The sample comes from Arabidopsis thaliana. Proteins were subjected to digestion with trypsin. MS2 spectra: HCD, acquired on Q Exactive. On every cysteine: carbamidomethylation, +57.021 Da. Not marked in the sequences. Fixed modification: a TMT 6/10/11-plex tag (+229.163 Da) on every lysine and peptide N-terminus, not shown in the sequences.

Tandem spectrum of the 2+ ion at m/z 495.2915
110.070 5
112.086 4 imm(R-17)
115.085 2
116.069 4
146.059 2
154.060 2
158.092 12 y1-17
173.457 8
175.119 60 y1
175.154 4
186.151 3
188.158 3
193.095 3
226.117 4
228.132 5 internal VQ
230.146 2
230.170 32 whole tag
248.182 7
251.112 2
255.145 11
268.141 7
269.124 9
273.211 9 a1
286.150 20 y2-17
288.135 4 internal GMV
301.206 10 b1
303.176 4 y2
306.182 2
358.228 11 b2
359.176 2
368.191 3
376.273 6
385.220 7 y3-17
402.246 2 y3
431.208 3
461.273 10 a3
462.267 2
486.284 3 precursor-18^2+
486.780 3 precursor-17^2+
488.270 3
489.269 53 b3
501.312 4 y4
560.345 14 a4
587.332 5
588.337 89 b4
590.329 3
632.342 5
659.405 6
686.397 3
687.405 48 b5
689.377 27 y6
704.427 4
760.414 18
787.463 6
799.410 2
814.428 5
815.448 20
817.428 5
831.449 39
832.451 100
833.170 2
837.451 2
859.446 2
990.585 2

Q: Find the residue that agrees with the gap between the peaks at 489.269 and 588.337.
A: Measured gap 99.068 versus residue mass 99.068: a match to valine (V).

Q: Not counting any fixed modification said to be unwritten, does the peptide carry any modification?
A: No, there is none to report.

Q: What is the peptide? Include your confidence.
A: AGMVVQR, 99%